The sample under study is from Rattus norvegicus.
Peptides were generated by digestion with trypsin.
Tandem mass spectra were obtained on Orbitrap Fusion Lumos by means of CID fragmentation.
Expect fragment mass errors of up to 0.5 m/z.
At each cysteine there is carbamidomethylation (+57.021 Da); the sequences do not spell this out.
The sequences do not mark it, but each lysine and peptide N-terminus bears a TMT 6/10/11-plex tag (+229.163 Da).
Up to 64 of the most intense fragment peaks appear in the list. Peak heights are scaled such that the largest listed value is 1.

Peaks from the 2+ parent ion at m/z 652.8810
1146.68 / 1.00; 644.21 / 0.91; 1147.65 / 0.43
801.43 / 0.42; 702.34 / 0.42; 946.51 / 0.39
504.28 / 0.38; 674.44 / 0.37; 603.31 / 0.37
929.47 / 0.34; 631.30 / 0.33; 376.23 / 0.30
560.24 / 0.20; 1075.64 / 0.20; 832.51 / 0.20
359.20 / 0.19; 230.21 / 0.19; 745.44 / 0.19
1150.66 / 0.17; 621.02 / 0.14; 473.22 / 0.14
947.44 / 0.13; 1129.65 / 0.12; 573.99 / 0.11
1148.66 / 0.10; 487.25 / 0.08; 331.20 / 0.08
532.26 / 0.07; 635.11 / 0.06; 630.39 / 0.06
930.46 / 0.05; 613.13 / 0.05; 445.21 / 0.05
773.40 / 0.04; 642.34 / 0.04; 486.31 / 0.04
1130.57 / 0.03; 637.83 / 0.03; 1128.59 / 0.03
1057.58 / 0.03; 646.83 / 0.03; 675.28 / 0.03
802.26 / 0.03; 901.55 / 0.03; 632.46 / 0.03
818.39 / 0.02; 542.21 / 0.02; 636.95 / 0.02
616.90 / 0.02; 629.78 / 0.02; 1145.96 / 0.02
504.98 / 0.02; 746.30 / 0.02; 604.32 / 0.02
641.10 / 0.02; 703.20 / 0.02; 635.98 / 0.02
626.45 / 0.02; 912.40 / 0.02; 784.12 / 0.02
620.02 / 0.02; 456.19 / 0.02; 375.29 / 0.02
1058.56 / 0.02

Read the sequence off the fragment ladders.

Charge 2+ and m/z 652.8810 put the neutral mass of the precursor at 1303.747 Da.

Stepping through the y ions from the C-terminus, beginning from water plus a proton (19.018):
y1 376.23: +357.21 = K(+229.16)
y2 504.28: +128.05 = Q
y3 603.31: +99.03 = V
y4 674.44: +71.13 = A
y5 745.44: +71.00 = A
y6 832.51: +87.07 = S
y7 946.51: +114.00 = N
From the final y ion to the full peptide (MH+): 358.24 = E with the terminal +229.16

Take a proton (1.007) as the start and read the b series from the N-terminus:
b1 359.20: +358.19 = E with the terminal +229.16
b2 473.22: +114.02 = N
b3 560.24: +87.02 = S
b4 631.30: +71.06 = A
b5 702.34: +71.04 = A
b6 801.43: +99.09 = V
b7 929.47: +128.04 = Q
Gap from the last b ion to MH+ - H2O: 357.27 = K(+229.16)

ENSAAVQK matches; calculated mass 1303.750 Da.

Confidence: near certain, 99%
Fragment ions: y1 = 376.23, y2 = 504.28, y3 = 603.31, y4 = 674.44, y5 = 745.44, y6 = 832.51, y7 = 946.51, b1 = 359.20, b2 = 473.22, b3 = 560.24, b4 = 631.30, b5 = 702.34, b6 = 801.43, b7 = 929.47, y2-H2O = 486.31, y2-NH3 = 487.25, b2-NH3 = 456.19, b3-H2O = 542.21, b7-NH3 = 912.40, a1 = 331.20, a2 = 445.21, a3 = 532.26, a6 = 773.40, a7 = 901.55, precursor-H2O^2+ = 644.21, y3 13C = 604.32, b4 13C = 632.46, y4 13C = 675.28, b5 13C = 703.20, y5 13C = 746.30, b6 13C = 802.26, b7 13C = 930.46, y7 13C = 947.44